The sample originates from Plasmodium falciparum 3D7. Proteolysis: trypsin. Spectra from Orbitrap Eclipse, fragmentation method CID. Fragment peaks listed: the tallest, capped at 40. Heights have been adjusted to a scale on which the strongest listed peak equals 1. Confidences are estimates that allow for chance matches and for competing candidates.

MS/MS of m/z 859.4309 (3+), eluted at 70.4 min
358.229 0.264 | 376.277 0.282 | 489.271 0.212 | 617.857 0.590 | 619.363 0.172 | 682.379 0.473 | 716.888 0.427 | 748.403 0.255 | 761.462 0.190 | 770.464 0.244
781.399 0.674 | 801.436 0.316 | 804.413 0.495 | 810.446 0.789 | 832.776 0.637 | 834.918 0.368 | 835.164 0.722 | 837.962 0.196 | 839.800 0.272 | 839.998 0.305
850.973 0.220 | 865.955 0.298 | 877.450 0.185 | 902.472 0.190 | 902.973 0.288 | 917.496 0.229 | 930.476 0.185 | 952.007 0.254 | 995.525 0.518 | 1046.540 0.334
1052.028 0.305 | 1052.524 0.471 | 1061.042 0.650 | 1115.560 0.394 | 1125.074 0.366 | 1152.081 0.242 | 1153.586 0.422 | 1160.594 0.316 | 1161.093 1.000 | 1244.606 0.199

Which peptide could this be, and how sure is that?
{"[TMT6plex]-QMSVELES[Phospho]EK[TMT6plex]EENEK[TMT6plex]": "high"}

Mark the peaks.
1061.042 is y14-H3PO4++; 617.857 is y6++; 995.525 is y13-H3PO4++; 804.413 is b5; 682.379 is y7++; 1052.524 is b14-H3PO4++ M+1; 716.888 is y8-H3PO4++; 1115.560 is b8-H3PO4; 1046.540 is b7; 801.436 is b10-H3PO4++; 1052.028 is b14-H3PO4++; 865.955 is b11-H3PO4++; 902.973 is y11-H3PO4++ M+1; 376.277 is y1; 358.229 is b1; 748.403 is y4; 952.007 is y12-H3PO4++; 917.496 is b6; 489.271 is b2; 1244.606 is b9-H3PO4; 902.472 is y11-H3PO4++; 877.450 is y5; 930.476 is b12-H3PO4++; 619.363 is y3